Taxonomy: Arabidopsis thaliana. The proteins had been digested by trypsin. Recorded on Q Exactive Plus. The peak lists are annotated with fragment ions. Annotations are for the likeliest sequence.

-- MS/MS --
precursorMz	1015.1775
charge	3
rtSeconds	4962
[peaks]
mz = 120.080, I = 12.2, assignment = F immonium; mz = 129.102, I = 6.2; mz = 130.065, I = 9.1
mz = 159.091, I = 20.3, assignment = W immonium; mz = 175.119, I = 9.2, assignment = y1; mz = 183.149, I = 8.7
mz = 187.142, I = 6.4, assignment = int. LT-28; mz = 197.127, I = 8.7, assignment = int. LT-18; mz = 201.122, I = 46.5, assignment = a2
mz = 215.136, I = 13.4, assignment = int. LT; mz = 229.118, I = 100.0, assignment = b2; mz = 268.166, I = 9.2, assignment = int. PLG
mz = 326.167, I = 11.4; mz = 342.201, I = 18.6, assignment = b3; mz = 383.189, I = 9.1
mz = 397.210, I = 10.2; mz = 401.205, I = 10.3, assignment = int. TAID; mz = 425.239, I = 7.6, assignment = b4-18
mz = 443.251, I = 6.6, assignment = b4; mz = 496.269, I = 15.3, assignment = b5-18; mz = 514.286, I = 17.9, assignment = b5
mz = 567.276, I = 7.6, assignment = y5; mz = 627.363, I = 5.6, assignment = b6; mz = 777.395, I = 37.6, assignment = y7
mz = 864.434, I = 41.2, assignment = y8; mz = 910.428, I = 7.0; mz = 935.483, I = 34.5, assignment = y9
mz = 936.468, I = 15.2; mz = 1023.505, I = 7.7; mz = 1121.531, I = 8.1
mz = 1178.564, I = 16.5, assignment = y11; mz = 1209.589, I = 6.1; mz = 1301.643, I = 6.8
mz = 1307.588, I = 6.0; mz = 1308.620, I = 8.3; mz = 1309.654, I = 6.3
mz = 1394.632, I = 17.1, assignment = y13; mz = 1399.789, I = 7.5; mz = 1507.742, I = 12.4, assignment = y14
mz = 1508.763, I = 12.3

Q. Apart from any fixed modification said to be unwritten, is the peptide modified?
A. No, nothing to report.

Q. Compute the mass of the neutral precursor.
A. The m/z less the proton mass (1.00728), all multiplied by 3, is 3042.511 Da.

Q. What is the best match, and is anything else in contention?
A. VELTAIDLQWMHVLSEGWASPLGGFMR [confident]

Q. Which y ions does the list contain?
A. y1, y5, y7, y8, y9, y11, y13 and y14.

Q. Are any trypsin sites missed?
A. None present.

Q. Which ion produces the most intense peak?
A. Identity of m/z 229.118: b2 - the first 2 residues (VE), charge 1+.